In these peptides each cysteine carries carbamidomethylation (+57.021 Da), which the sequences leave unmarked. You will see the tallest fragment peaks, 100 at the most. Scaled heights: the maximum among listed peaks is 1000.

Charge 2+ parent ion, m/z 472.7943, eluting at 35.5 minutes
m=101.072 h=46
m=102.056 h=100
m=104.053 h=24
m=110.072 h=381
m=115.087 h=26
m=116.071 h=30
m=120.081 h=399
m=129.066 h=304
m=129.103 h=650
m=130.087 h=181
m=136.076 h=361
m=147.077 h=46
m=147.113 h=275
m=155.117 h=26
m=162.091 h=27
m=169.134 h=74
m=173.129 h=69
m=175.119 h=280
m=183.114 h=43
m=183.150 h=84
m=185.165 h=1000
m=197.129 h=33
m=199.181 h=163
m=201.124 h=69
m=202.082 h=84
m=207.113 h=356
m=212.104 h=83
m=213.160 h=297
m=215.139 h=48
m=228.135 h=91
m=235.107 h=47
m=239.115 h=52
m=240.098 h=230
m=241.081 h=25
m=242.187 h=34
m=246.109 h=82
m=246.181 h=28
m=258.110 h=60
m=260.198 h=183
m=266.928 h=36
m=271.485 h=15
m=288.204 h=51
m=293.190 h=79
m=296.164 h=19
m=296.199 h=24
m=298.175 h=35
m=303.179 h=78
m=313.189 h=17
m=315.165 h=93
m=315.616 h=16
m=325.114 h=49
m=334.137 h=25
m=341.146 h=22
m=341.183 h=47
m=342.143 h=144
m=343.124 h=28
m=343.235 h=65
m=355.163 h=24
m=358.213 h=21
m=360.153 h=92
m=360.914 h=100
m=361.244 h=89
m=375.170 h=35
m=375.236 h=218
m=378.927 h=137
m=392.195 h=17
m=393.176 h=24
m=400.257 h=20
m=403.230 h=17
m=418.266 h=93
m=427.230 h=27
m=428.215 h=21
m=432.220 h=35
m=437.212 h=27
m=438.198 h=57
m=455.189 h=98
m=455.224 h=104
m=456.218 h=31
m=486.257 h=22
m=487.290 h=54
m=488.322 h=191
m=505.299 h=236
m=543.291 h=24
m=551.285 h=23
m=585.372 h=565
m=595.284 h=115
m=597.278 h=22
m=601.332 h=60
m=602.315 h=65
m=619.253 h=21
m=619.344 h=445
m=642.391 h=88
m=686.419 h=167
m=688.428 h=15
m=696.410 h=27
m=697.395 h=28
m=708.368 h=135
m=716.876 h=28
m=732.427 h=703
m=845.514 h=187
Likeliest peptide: VLLNSGTLK
Assignment confidence: very high
Not ruled out: none close
Formula: C42H77N11O13 | Theoretical neutral mass: 943.5702 Da | Precursor error: +4.0 ppm | Explained intensity: 42% | Bonds covered: 8 of 8 | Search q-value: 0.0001 | Precursor neutral mass: 943.574 Da
Identified fragments: 129.103: y1-H2O | 130.087: y1-NH3 | 147.113: y1 | 185.165: a2 | 201.124: y4-NH3(2+) | 213.160: b2 | 242.187: y2-H2O | 246.109: int. SGT | 260.198: y2 | 315.165: int. LNS | 343.235: y3-H2O | 360.153: int. NSGT | 361.244: y3 | 400.257: y4-H2O | 418.266: y4 | 487.290: y5-H2O | 505.299: y5 | 601.332: y6-H2O | 602.315: y6-NH3 | 619.344: y6 | 732.427: y7 | 845.514: y8
Probably mixed in: EQTPLSLR (2+), giving 175.119: y1 | 258.110: b2 | 288.204: y2 | 375.236: y3 | 488.322: y4 | 585.372: y5 | 686.419: y6

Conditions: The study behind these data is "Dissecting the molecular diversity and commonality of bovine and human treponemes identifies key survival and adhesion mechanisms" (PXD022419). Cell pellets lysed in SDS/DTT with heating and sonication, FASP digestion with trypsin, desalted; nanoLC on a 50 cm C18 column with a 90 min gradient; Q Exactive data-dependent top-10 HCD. Sample details: material: cell pellet. The peptides come from proteins digested with trypsin. The peptides were measured on Q Exactive.